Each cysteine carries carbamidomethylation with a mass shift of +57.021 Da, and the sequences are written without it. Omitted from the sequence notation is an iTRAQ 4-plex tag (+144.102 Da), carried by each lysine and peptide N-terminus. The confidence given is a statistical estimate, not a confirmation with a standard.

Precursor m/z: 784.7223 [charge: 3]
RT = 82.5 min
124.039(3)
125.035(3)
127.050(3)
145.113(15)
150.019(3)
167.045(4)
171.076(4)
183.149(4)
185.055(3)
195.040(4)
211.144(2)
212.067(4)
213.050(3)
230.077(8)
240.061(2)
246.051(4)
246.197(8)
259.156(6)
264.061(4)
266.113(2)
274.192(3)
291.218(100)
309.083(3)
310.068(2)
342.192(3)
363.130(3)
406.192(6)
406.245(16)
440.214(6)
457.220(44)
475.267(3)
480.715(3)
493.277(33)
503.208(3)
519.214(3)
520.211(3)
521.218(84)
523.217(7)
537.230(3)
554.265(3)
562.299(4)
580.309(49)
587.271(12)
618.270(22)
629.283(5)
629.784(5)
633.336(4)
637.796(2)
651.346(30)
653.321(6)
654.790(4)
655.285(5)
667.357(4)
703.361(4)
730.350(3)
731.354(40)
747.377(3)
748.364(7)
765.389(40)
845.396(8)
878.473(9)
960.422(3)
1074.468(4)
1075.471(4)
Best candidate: NM(+15.99)DPLNDNVTSLLNASSDK - 0.99
Mods: oxidation on M2
Elemental formula: C91[13C]6H162N26[15N]2O37S
Calculated mass: 2351.1518 Da
Error: -2.9 ppm
Backbone bonds with an ion: 15 of 18
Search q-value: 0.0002
From protein: Myosin-11 (MYH11, P35749)
Precursor neutral mass: 2351.145 Da
Order not shown by the fragments: V9-L12
Matched peaks: 183.15 = internal PL-CO, 211.14 = internal PL, 230.08 = internal ND, 259.16 = b1, 274.19 = y1-NH3, 291.22 = y1, 342.19 = b2-CH4SO, 406.19 = b2, 406.25 = y2, 440.21 = internal DPLN, 457.22 = b3-CH4SO, 475.27 = y3-H2O, 493.28 = y3, 503.21 = b3-H2O, 521.22 = b3, 562.30 = y4-H2O, 580.31 = y4, 618.27 = b4, 633.34 = y5-H2O, 651.35 = y5, 667.36 = b5-CH4SO, 703.36 = a5, 731.35 = b5, 747.38 = y6-H2O, 748.36 = y6-NH3, 765.39 = y6, 845.40 = b6, 878.47 = y7, 960.42 = b7, 1074.47 = b8, 1075.47 = b8 iso1

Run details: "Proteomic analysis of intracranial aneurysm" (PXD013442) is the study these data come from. Organism of origin: Homo sapiens. The study examines the proteomic basis of intracranial aneurysm formation, rupture and subsequent cerebral vasospasm. Pooled brain vessel tissue and serum from three patient subgroups with intracranial aneurysm and a control group without cerebrovascular disorder were compared by iTRAQ labelling, with each run holding all four groups. Experimental condition: material: brain vessel tissue; groups in itraq mix: control and three intracranial aneurysm subgroups (pooled). Enzyme used for proteolysis: trypsin. Setup: LTQ Orbitrap, HCD.